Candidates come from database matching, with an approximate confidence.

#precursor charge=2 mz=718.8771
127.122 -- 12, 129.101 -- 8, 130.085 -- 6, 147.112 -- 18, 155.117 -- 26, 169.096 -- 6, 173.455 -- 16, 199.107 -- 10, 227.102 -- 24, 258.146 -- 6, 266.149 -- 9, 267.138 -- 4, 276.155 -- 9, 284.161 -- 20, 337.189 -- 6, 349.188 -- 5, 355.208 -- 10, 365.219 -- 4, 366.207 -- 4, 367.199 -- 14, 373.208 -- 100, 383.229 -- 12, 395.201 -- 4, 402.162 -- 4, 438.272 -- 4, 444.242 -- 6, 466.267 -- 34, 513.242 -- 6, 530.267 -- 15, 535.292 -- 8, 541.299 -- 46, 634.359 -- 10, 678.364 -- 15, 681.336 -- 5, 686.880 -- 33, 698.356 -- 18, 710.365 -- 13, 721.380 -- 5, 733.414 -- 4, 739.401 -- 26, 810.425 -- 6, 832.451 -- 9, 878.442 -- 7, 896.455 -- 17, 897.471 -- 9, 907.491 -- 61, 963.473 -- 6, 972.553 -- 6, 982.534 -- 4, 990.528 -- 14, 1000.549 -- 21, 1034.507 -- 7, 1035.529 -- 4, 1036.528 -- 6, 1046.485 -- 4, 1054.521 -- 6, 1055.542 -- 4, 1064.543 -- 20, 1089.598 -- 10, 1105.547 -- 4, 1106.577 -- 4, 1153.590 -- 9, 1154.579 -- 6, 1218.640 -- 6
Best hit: [Acetyl]-KEVMPAPTPAPEK - near certain, 99%
Modified residues: acetylation on the N-terminus
Theoretical neutral mass: 1435.7381 Da
Precursor mass error: +1.1 ppm
Share of listed intensity explained: 56%
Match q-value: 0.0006
From protein: Major outer membrane protein (HMPREF0397_1003, D5RCR8)
Organism: Fusobacterium nucleatum
Order not fixed by the main ion series: K1-M4, P7-T8
Marked peaks: 129.101 y1-H2O; 130.085 y1-NH3; 147.112 y1; 169.096 internal PA; 199.107 internal PT; 227.102 internal PE; 258.146 y2-H2O; 266.149 internal PAP; 276.155 y2; 367.199 internal PAPT; 373.208 y3; 444.242 y4; 513.242 b4-NH3; 530.267 b4; 535.292 internal PAPTPA; 541.299 y5; 681.336 b6-NH3; 698.356 b6; 710.365 parent-NH3 2+; 721.380 y7-H2O; 739.401 y7; 810.425 y8; 878.442 b8-H2O; 896.455 b8; 907.491 y9; 1064.543 b10

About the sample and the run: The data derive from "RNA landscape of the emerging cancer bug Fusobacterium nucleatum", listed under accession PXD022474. The sample was sourced from Fusobacterium nucleatum subsp. nucleatum ATCC 23726. Sample conditions: strain: ATCC 23726. Protease for the digest: trypsin. Instrument: Orbitrap Fusion; fragmentation: HCD.